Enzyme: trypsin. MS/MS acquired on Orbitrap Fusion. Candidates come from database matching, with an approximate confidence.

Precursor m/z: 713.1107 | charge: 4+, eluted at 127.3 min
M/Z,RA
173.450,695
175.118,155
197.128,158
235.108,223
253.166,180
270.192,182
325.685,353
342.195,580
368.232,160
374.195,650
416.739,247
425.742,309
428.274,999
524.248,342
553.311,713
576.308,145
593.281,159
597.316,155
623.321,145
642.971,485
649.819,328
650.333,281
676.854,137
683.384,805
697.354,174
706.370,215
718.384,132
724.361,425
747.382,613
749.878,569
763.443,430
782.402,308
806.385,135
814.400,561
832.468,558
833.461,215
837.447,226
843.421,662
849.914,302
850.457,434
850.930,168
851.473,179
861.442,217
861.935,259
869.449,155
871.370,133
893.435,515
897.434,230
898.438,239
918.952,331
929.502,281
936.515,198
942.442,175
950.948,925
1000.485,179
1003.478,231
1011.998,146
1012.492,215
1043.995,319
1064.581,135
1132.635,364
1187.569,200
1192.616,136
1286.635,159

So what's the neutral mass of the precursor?
Neutral mass: 2848.414 Da; formula: (m/z − 1.00728) × 4.

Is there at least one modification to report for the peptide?
Yes. To be listed: oxidation on M19.

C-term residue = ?
It is arginine (R).

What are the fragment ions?
- y1, 175.118
- y3, 428.274
- y6, 837.447
- y9(2+), 593.281
- y10(2+), 649.819
- y11(2+), 706.370
- y12(2+), 749.878
- y13(2+), 814.400
- y14(2+), 849.914
- y15(2+), 893.435
- y16(2+), 950.948
- y17(2+), 1000.485
- y18(2+), 1043.995
- b2, 270.192
- b5, 553.311
- b6(2+), 325.685
- b7, 763.443
- b8(2+), 425.742
- b10, 1064.581
- b11(2+), 576.308
- y11-H2O(2+), 697.354
- y13-CH4SO(2+), 782.402
- y16-CH4SO(2+), 918.952
- y16-NH3(2+), 942.442
- y18-CH4SO(2+), 1011.998
- b2-NH3, 253.166
- b8-H2O, 832.468
- b8-NH3, 833.461
- b8-H2O(2+), 416.739
- y18-CH4SO(2+) isotope, 1012.492

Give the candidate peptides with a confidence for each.
1. IRPGEPLSVDSAESLLNSM[+15.9949]FFDPRR - 99%

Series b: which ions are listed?
b2, b5, b6, b7, b8, b10 and b11.

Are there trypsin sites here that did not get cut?
Missed sites: 1, after R24.

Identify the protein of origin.
DNA-directed RNA polymerase subunit beta (rpoB, A0ABV2FYX1, Enterocloster citroniae), residues 244 to 268; it is shared, with other genes numbering 2.